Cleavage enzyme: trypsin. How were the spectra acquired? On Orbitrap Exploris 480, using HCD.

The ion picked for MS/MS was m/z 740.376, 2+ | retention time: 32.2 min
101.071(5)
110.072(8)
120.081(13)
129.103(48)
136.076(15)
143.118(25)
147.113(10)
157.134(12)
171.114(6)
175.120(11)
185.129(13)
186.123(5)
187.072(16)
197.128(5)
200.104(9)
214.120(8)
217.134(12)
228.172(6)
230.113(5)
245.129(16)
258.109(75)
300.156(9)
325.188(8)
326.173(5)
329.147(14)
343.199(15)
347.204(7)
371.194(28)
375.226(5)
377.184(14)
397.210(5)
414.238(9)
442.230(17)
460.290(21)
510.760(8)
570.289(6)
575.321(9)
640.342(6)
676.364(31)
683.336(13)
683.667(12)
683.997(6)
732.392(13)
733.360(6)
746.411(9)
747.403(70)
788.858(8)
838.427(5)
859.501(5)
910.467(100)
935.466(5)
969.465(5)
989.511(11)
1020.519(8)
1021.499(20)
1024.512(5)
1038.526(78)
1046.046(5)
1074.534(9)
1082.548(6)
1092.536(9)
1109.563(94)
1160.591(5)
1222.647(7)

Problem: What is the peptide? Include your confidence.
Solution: {"ADALAQYATDLTAR": "secure"}

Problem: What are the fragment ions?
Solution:
immonium Q 101.071
immonium Y 136.076
AL-CO internal 157.134
y1 175.120
AL internal 185.129
b2 187.072
AQ internal 200.104
a3 230.113
b3 258.109
DAL internal 300.156
a4 343.199
y3 347.204
b4 371.194
a5 414.238
b5 442.230
y4 460.290
y9-H2O 2+ 510.760
b6 570.289
y5 575.321
y6 676.364
b7 733.360
y7 747.403
y8 910.467
y9-H2O 1020.519
y9-NH3 1021.499
y9 1038.526
y10-NH3 1092.536
y10 1109.563
y11 1222.647

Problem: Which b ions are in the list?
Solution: b2, b3, b4, b5, b6 and b7.